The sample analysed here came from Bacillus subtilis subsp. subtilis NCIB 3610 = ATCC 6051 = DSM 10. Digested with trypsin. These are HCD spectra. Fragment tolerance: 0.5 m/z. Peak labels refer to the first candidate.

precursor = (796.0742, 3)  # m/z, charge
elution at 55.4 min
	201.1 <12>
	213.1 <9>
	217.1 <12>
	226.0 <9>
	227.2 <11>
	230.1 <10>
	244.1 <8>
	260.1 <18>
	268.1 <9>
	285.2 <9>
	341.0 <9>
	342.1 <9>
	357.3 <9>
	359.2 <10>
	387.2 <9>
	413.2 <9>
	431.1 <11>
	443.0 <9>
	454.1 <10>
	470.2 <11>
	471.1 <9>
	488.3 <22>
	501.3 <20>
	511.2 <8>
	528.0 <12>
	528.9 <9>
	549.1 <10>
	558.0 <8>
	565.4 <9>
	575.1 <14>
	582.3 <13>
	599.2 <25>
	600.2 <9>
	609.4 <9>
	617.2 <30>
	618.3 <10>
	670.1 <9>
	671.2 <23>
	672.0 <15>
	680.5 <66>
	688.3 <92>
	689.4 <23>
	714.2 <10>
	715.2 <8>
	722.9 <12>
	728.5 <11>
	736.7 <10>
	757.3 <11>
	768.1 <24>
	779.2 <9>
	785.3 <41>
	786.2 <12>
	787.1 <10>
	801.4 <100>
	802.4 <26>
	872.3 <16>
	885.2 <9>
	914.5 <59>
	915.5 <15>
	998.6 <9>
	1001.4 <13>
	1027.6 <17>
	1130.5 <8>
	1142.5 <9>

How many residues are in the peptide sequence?
20 residues in total.

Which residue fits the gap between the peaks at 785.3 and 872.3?
A difference of 87.0 is observed; it matches serine (S), residue mass 87.0.

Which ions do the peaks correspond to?
268.1: b(2)-NH3 | 285.2: b(2) | 387.2: y(3) | 413.2: b(3) | 488.3: y(4) | 501.3: b(8)++ | 599.2: b(5) | 600.2: b(5) isotope | 617.2: y(5) | 618.3: y(5) isotope | 680.5: b(11)++ | 688.3: y(6) | 689.4: y(6) isotope | 736.7: b(12)++ | 757.3: a(6) | 785.3: b(6) | 786.2: b(6) isotope | 801.4: y(7) | 802.4: y(7) isotope | 872.3: b(7) | 914.5: y(8) | 915.5: y(8) isotope | 1001.4: b(8) | 1027.6: y(9) | 1130.5: b(9)

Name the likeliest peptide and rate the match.
QRQDAWSEENDLLLAETVLR
Estimated confidence: firm, 99%
Lower-ranked matches: none close

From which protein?
Prespore-specific transcriptional regulator RsfA (rsfA, P39650), residues 4 to 23.

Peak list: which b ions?
b2, b3, b5, b6, b7, b8, b9, b11 and b12.

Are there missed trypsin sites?
Yes, 1: after R2.